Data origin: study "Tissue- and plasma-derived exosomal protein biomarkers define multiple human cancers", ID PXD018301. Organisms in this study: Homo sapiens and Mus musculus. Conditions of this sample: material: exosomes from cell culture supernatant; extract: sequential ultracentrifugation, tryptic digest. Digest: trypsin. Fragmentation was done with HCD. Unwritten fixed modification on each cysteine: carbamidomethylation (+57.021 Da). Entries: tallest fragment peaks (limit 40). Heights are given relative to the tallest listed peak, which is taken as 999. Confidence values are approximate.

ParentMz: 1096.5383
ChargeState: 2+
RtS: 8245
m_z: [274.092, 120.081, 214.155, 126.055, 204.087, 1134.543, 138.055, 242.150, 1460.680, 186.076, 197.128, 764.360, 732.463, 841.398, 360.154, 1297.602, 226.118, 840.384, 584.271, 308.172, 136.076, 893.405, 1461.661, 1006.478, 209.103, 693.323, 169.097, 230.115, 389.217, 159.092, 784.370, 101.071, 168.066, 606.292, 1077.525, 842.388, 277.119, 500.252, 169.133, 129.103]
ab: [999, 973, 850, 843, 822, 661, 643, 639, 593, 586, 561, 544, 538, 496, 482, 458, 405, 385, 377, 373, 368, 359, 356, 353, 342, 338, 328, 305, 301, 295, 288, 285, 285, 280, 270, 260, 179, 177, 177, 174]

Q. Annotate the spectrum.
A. 606.292 y5, 693.323 y6, 764.360 y7, 893.405 y8, 1006.478 y9, 1077.525 y10, 1134.543 y11, 1297.602 y12, 1460.680 y13, 242.150 b2, 389.217 b3, 129.103 y1-H2O, 500.252 b4-H2O, 101.071 a1, 214.155 a2, 277.119 FE internal, 120.081 F immonium, 136.076 Y immonium

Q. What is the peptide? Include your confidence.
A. QIFETIYYGALEASCDLAK
Posterior probability: 0.90